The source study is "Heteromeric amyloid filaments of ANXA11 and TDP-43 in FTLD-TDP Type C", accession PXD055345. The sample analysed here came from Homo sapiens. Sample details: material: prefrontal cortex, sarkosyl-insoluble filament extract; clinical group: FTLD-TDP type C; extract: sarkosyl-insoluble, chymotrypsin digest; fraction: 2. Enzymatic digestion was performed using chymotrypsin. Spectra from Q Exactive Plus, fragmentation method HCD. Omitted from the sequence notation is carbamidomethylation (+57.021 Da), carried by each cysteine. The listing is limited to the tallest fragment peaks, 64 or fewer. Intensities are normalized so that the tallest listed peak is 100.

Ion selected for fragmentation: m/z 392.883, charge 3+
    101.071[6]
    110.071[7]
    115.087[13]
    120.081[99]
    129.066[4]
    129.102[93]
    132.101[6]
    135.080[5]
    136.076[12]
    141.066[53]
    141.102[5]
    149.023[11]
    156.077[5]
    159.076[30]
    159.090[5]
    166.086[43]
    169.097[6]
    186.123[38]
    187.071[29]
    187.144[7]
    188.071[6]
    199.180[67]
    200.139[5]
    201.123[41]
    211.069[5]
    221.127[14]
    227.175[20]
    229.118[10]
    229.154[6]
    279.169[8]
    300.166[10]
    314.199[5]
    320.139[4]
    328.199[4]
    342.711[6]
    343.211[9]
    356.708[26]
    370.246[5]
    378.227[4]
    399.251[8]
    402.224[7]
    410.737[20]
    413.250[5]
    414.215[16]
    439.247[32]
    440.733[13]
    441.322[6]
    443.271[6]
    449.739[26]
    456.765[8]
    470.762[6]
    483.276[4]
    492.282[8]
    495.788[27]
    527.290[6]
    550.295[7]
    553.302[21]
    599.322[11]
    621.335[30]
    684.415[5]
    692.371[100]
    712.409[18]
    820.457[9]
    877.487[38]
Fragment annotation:
166.086 y1
279.169 y2
550.295 y4
621.335 y5
692.371 y6
410.737 y7++
877.487 y8
439.247 y8++
495.788 y9++
553.302 y10++
187.071 b2
449.739 b9++
402.224 y7-NH3++
440.733 b9-H2O++
159.076 a2
186.123 GK internal
200.139 KA internal
201.123 DL-CO internal
229.118 DL internal
328.199 GKAA internal
370.246 LGKA internal
120.081 immonium F
ID: ADLGKAARDIF (high)
Modified residues: none; Theoretical neutral mass: 1175.6299 Da; Matched intensity: 54%; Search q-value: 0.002; Protein: Non-selective voltage-gated ion channel VDAC2 (VDAC2, P45880); Taxon: Homo sapiens